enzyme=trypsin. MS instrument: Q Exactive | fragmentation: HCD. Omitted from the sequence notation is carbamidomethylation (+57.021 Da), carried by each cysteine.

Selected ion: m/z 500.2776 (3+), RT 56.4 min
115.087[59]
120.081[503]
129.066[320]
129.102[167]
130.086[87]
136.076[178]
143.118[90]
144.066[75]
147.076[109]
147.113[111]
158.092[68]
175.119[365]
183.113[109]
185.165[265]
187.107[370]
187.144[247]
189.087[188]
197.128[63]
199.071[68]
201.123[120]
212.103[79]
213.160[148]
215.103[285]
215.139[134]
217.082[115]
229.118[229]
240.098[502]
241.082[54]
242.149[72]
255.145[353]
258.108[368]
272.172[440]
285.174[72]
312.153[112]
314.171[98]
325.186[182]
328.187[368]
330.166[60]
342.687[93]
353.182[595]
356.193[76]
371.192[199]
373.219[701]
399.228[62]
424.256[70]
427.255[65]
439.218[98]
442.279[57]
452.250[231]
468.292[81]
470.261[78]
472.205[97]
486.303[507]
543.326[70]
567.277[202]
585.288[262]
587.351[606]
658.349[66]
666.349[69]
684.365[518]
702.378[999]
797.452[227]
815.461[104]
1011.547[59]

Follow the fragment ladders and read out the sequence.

Neutral precursor mass: 1497.811 Da, from m/z 500.2776 at charge 3+.

In the y series, reading runs from the C-terminus and begins at water plus a proton (19.018):
y1 175.119: +156.101 = R
y2 272.172: +97.053 = P
y3 373.219: +101.047 = T
y4 486.303: +113.084 = L/I
y5 587.351: +101.048 = T
y6 702.378: +115.027 = D
y7 815.461: +113.083 = L/I
Final y -> MH+: 683.36 = a gap that this step does not resolve

b series, N-terminal residue first, counted from a proton (1.007):
b2 258.108: +257.101 = perhaps A + W, or C(+57.02) + P, or E + Q (order unknown)
b3 371.192: +113.084 = L/I
b4 470.261: +99.069 = V
b5 585.288: +115.027 = D

The complement of y 815.461 lies 99.08 from b 585.288: V

Combined: <gap 257.101>LVDVLDTLTPR. These steps give only the mass of each gap. Read L as L or I.

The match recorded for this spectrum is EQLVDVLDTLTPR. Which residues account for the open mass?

The gap of 257.101 is EQ, calculated 257.101.
The whole peptide comes to 1497.804 Da, against 1497.811 measured.

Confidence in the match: very high, 99%
Fragment assignments: y6 702.378, y3 373.219, y5 587.351, b3-H2O 353.182, y4 486.303, b2-H2O 240.098, y2 272.172, internal VD-CO 187.107, b2 258.108, internal LVD 328.187, y1 175.119, y2-NH3 255.145, internal VD 215.103, internal LV-CO 185.165, b5 585.288, internal TL-CO 187.144, b4-H2O 452.250, internal LD 229.118, b5-H2O 567.277, b3 371.192, internal DT-CO 189.087, internal LV 213.160, internal TL 215.139, internal LD-CO 201.123, internal DT 217.082, internal LDT-H2O 312.153, y7 815.461, internal VDV 314.171, y6-H2O²⁺ 342.687, y4-H2O 468.292, b4 470.261, y3-NH3 356.193, y5-H2O²⁺ 285.174, internal QL 242.149, b6-H2O 666.349, y1-NH3 158.092, internal DT-H2O 199.071, internal LVDV 427.255, internal TL-H2O 197.128, y7-H2O²⁺ 399.228, internal LDT 330.166, y9-H2O 1011.547, b2-NH3 241.082